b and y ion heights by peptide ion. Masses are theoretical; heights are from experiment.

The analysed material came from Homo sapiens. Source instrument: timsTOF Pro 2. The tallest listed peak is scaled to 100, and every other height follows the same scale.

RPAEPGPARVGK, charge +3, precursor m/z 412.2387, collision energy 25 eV
314.200 = 42 "y6 2+"; 325.198 = 56 "b3"
342.711 = 62 "y7 2+"; 391.238 = 45 "y8 2+"
454.241 = 100 "b4"; 459.304 = 35 "y4"
466.757 = 46 "b9 2+"; 530.341 = 28 "y5"
544.802 = 38 "b11 2+"; 608.315 = 59 "b6"
627.394 = 34 "y6"; 684.415 = 74 "y7"
776.405 = 33 "b8"; 781.468 = 31 "y8"

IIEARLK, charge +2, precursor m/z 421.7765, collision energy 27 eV
227.175 = 6 "b2"; 260.197 = 5 "y2"
356.218 = 3 "b3"; 416.298 = 4 "y3"
487.335 = 22 "y4"; 583.356 = 7 "b5"
616.378 = 100 "y5"; 729.462 = 48 "y6"

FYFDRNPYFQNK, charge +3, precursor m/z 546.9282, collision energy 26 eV
261.156 = 22 "y2"; 311.139 = 15 "b2"
389.214 = 22 "y3"; 398.703 = 22 "y6 2+"
422.193 = 23 "b6 2+"; 458.207 = 11 "b3"
533.775 = 19 "y8 2+"; 536.283 = 38 "y4"
591.289 = 29 "y9 2+"; 664.823 = 100 "y10 2+"
699.346 = 7 "y5"; 746.354 = 44 "y11 2+"
746.836 = 16 "b11 2+"; 796.399 = 13 "y6"
843.378 = 18 "b6"; 910.442 = 11 "y7"
940.431 = 11 "b7"; 1103.495 = 9 "b8"
1328.638 = 9 "y10"

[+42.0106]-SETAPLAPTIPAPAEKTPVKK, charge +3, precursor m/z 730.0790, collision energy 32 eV
259.092 = 3 "b2"; 275.208 = 2 "y2"
360.140 = 20 "b3"; 415.261 = 1 "y7 2+"
431.177 = 20 "b4"; 471.329 = 4 "y4"
499.306 = 4 "y9 2+"; 528.230 = 6 "b5"
534.824 = 3 "y10 2+"; 572.377 = 3 "y5"
583.351 = 7 "y11 2+"; 639.893 = 3 "y12 2+"
641.314 = 3 "b6"; 690.417 = 3 "y13 2+"
700.472 = 2 "y6"; 712.351 = 4 "b7"
738.943 = 36 "y14 2+"; 774.461 = 13 "y15 2+"
809.404 = 1 "b8"; 829.514 = 1 "y7"
831.003 = 4 "y16 2+"; 879.530 = 100 "y17 2+"
900.551 = 1 "y8"; 915.048 = 9 "y18 2+"
965.572 = 7 "y19 2+"; 997.604 = 3 "y9"
1021.562 = 1 "b20 2+"; 1023.536 = 1 "b10"
1030.094 = 1 "y20 2+"; 1068.641 = 1 "y10"
1165.694 = 11 "y11"; 1278.778 = 1 "y12"
1288.678 = 1 "b13"; 1379.826 = 1 "y13"
1476.878 = 1 "y14"; 1547.916 = 1 "y15"
1661.000 = 1 "y16"

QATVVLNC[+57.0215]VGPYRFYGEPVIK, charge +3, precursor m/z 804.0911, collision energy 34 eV
301.151 = 19 "b3"; 400.219 = 14 "b4"
456.318 = 14 "y4"; 499.287 = 8 "b5"
554.811 = 12 "y9 2+"; 585.361 = 13 "y5"
612.372 = 17 "b6"; 642.382 = 17 "y6"
684.869 = 10 "y11 2+"; 713.380 = 19 "y12 2+"
726.414 = 4 "b7"; 762.914 = 20 "y13 2+"
803.414 = 100 "b14 2+"; 805.445 = 16 "y7"
842.929 = 14 "y14 2+"; 886.445 = 11 "b8"
899.951 = 34 "y15 2+"; 952.514 = 7 "y8"
956.493 = 38 "y16 2+"; 977.978 = 14 "b17 2+"
985.514 = 12 "b9"; 1006.027 = 20 "y17 2+"
1042.535 = 11 "b10"; 1055.561 = 8 "y18 2+"
1076.038 = 13 "b19 2+"; 1106.085 = 9 "y19 2+"
1108.615 = 6 "y9"; 1139.588 = 6 "b11"
1141.604 = 16 "y20 2+"

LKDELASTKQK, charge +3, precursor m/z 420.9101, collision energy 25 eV
486.256 = 80 "b4"; 504.314 = 80 "y4"
510.272 = 73 "y9 2+"; 574.320 = 100 "y10 2+"
591.346 = 96 "y5"; 599.340 = 38 "b5"
662.383 = 92 "y6"; 670.377 = 46 "b6"
775.467 = 46 "y7"

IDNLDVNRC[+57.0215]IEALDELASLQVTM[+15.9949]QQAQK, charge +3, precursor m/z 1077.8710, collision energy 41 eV
346.208 = 54 "y3"; 474.267 = 46 "y4"
639.330 = 63 "y11 2+"; 670.341 = 58 "b6"
674.848 = 94 "y12 2+"; 707.343 = 70 "b12 2+"
749.361 = 60 "y6"; 821.399 = 82 "b14 2+"
850.409 = 48 "y7"; 885.920 = 100 "b15 2+"
942.462 = 82 "b16 2+"; 949.477 = 23 "y8"
977.981 = 63 "b17 2+"; 1021.497 = 68 "b18 2+"
1077.536 = 75 "y9"; 1078.039 = 45 "b19 2+"
1100.515 = 75 "b9"; 1142.068 = 24 "b20 2+"
1190.620 = 45 "y10"; 1191.602 = 49 "b21 2+"
1242.126 = 53 "b22 2+"; 1277.652 = 51 "y11"
1342.642 = 46 "b11"; 1348.689 = 32 "y12"
1379.673 = 36 "b24 2+"; 1443.702 = 16 "b25 2+"

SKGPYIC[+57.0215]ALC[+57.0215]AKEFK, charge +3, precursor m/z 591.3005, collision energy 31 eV
439.215 = 80 "b8 2+"; 533.272 = 68 "b5"
551.319 = 62 "y4"; 563.773 = 54 "y9 2+"
575.773 = 80 "b10 2+"; 620.315 = 45 "y10 2+"
622.356 = 41 "y5"; 646.356 = 31 "b6"
675.339 = 73 "b12 2+"; 739.860 = 67 "b13 2+"
750.373 = 100 "y12 2+"; 778.884 = 53 "y13 2+"
782.387 = 42 "y6"; 806.387 = 26 "b7"
813.394 = 46 "b14 2+"; 877.424 = 48 "b8"
895.471 = 38 "y7"; 966.508 = 26 "y8"
1126.538 = 20 "y9"; 1239.622 = 29 "y10"

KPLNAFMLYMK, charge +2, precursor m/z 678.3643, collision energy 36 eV
226.155 = 100 "b2"; 278.153 = 63 "y2"
441.217 = 44 "y3"; 453.282 = 53 "b4"
524.319 = 54 "b5"; 554.301 = 73 "y4"
671.388 = 24 "b6"; 685.341 = 45 "y5"
802.428 = 69 "b7"; 832.410 = 92 "y6"
903.447 = 46 "y7"; 915.512 = 59 "b8"
1017.490 = 48 "y8"; 1078.575 = 42 "b9"
1130.574 = 38 "y9"; 1209.616 = 86 "b10"
1227.626 = 42 "y10"